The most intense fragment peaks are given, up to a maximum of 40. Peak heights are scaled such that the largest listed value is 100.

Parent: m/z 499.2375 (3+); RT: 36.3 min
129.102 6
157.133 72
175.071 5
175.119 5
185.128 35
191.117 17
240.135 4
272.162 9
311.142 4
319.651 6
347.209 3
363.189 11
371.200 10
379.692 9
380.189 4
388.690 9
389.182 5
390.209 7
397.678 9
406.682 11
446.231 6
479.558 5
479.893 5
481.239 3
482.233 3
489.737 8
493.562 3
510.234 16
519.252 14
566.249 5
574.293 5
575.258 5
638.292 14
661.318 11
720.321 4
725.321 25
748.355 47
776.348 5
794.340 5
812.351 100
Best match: SLSTSSNATAGDTQR
Estimated confidence: tentative
Lower-ranked matches: none found
Measured neutral mass: 1494.691 Da
What each peak is: y1+ = 175.119 | prec-NH3+++ = 493.562 | y4+ = 519.252 | b8+ = 748.355

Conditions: Sample details: organism: Saccharomyces cerevisiae. The protease used was trypsin. These are HCD spectra.